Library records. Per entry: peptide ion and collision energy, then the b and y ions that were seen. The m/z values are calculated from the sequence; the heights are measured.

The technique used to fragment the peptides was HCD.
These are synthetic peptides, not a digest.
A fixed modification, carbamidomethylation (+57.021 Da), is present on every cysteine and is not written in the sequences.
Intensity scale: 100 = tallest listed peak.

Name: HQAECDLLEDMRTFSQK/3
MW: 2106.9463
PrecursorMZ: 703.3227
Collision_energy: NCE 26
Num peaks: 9
147.1128 12 y1
266.1248 50 b2
449.2342 38 y7^2+
684.3530 25 y11^2+
741.2621 25 b6
854.3461 12 b7
921.9217 100 y15^2+
981.4277 12 b16^2+
985.9509 38 y16^2+

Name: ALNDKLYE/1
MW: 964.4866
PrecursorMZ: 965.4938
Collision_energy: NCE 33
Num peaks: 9
185.1284 39 b2
299.1714 24 b3
311.1237 9 y2
414.1983 52 b4
542.2933 30 b5
552.3028 21 y4
655.3774 100 b6
667.3297 9 y5
818.4407 29 b7

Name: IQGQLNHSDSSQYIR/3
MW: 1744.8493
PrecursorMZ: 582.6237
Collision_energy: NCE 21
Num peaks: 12
242.1499 23 b2
299.1714 2 b3
439.7276 1 b8^2+
497.2411 1 b9^2+
546.7571 1 y9^2+
603.7785 3 y10^2+
660.3206 4 y11^2+
724.3499 2 y12^2+
752.8606 100 y13^2+
816.8899 18 y14^2+
868.4159 1 y7
955.4479 1 y8

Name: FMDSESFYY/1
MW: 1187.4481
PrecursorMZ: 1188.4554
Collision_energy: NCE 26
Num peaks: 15
182.0812 1 y1
279.1162 24 b2
345.1445 55 y2
394.1431 83 b3
481.1751 42 b4
492.2129 9 y3
579.2449 10 y4
610.2177 86 b5
697.2498 100 b6
708.2875 6 y5
795.3196 4 y6
844.3182 79 b7
910.3465 2 y7
1007.3815 49 b8
1041.3870 1 y8

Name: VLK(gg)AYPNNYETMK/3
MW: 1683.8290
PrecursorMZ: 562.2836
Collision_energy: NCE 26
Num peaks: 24
147.1128 7 y1
213.1598 24 b2
278.1533 4 y2
345.2027 5 b5^2+
379.2010 9 y3
393.1786 4 y6^2+
393.7291 7 b6^2+
450.7505 5 b7^2+
455.2976 8 b3
498.7264 100 y8^2+
507.7720 4 b8^2+
508.2436 21 y4
526.3348 12 b4
580.2581 15 y9^2+
671.3069 34 y5
689.3981 62 b5
736.8456 68 y11^2+
785.3498 44 y6
793.3876 23 y12^2+
899.3928 23 y7
996.4455 46 y8
1014.5367 4 b8
1159.5088 9 y9
1230.5459 5 y10

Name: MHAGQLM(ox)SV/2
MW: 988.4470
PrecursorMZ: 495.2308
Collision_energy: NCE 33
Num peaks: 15
118.0863 21 y1
205.1183 68 y2
263.1155 4 b5^2+
269.1067 57 b2
319.6576 9 b6^2+
340.1438 22 b3
352.1537 9 y3
393.1753 5 b7^2+
397.1653 8 b4
465.2378 2 y4
525.2238 70 b5
638.3079 100 b6
721.3549 12 y7
785.3433 22 b7
872.3753 5 b8

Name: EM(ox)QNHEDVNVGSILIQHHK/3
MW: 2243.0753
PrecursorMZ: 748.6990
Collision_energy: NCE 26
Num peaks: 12
421.2306 50 y3
516.8011 50 y9^2+
549.2892 50 y4
557.2169 100 b9^2+
606.7511 50 b10^2+
662.3733 75 y5
678.7779 50 b12^2+
775.4573 100 y6
888.5414 25 y7
1032.5948 100 y9
1049.4922 50 b18^2+
1113.4265 50 b9